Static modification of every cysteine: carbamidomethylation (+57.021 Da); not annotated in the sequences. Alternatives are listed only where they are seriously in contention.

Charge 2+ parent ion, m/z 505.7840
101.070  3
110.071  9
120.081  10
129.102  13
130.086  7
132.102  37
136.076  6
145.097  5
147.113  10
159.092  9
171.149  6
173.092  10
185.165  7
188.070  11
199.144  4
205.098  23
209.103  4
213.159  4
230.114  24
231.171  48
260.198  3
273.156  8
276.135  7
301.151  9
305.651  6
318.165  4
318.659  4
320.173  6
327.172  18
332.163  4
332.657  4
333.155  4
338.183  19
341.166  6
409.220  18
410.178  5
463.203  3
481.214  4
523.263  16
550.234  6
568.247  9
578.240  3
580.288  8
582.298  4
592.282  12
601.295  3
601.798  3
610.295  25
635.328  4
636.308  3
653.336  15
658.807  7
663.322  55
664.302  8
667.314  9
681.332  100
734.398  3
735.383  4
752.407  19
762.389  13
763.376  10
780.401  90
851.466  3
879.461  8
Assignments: 132.102 (y1 +L), 231.171 (y2 +V), 338.183 (b3 +LSH), 409.220 (b4 +A), 523.263 (b5 +N), 610.295 (b6 +S), 305.651 (b6++), 681.332 (b7 +A), 341.166 (b7++), 780.401 (b8 +V), 879.461 (b9 +V), 213.159 (y2-H2O), 320.173 (b3-H2O), 592.282 (b6-H2O), 663.322 (b7-H2O), 664.302 (b7-NH3), 332.163 (b7-H2O++), 332.657 (b7-NH3++), 762.389 (b8-H2O), 763.376 (b8-NH3), 582.298 (a6), 653.336 (a7), 752.407 (a8), 171.149 (VV-CO internal), 199.144 (VV internal), 209.103 (HA internal), 410.178 (SHAN internal), 110.071 (imm(H))
Ranking: {"LSHANSAVVL": 0.99}
Mass error: -2.2 ppm
Share of listed intensity explained: 67%
Bonds covered: 7 of 9

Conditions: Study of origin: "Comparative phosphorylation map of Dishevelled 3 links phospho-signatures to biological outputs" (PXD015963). The sample was prepared from Homo sapiens. The study maps phosphorylation of human DVL3 induced by eight kinases (CK1ε, NEK2, PLK1, CK2α, RIPK4, PKCδ, TTBK2, Aurora A) to link phospho-signatures to function. FLAG-DVL3 was overexpressed in HEK293T cells alone (two controls per experiment) or with one kinase in three independent experiments. Immunoprecipitated DVL3 was analysed both unenriched (site occupancy) and after TiO2 phosphopeptide enrichment. Sample conditions: strain: HEK293T; material: cells, anti-FLAG immunoprecipitate (DVL3 gel band); genotype: FLAG-DVL3 overexpression; treatment: Aurora A co-expression; extract: unenriched digest. Digestion enzyme: trypsin. The measurements used LTQ Orbitrap Elite as the mass spectrometer and HCD for fragmentation.